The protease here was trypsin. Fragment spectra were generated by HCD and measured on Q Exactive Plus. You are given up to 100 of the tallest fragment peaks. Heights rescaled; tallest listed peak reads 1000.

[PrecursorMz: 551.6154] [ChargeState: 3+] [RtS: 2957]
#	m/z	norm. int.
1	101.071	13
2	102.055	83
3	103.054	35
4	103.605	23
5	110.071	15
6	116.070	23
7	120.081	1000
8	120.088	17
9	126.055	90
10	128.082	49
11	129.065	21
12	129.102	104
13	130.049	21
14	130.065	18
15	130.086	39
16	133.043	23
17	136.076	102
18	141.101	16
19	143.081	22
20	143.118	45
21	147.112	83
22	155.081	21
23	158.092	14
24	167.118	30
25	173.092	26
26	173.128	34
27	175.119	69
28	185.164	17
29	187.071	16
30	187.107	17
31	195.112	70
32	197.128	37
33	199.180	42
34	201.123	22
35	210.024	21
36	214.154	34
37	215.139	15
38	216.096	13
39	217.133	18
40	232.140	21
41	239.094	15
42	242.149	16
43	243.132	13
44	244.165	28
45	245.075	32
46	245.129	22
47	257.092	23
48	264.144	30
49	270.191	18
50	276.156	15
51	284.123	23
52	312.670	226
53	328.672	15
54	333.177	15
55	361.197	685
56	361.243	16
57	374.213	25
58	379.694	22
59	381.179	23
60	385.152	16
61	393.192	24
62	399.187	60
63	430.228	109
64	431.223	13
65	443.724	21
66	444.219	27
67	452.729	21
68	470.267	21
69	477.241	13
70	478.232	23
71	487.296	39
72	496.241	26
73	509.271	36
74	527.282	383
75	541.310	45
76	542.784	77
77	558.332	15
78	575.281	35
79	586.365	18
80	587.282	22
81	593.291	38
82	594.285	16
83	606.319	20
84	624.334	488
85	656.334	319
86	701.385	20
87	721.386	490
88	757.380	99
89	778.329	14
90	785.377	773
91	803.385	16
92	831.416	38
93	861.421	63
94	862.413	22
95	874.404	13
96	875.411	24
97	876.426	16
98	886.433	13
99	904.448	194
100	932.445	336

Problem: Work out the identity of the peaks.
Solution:
| m/z | ion |
|---|---|
| 102.055 | immonium E |
| 120.081 | immonium F |
| 129.102 | y1-H2O |
| 130.086 | y1-NH3 |
| 143.081 | int. AA |
| 147.112 | y1 |
| 155.081 | int. PG |
| 167.118 | int. PP-CO |
| 187.071 | int. AD |
| 195.112 | int. PP |
| 217.133 | int. FP-CO |
| 245.075 | int. DE |
| 245.129 | int. FP |
| 264.144 | y5++ |
| 270.191 | b2 |
| 276.156 | y2 |
| 284.123 | int. PGE |
| 312.670 | y6++ |
| 328.672 | b6++ |
| 333.177 | y3 |
| 361.197 | y7++ |
| 381.179 | int. PPGE |
| 393.192 | b7++ |
| 430.228 | y4 |
| 470.267 | b4 |
| 509.271 | y5-H2O |
| 527.282 | y5 |
| 541.310 | b5 |
| 575.281 | int. PPPPGE |
| 606.319 | y6-H2O |
| 624.334 | y6 |
| 656.334 | b6 |
| 721.386 | y7 |
| 757.380 | a7 |
| 785.377 | b7 |
| 904.448 | a8 |
| 932.445 | b8 |

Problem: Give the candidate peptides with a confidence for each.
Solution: LREAADEFPPPPGEK, high, 99%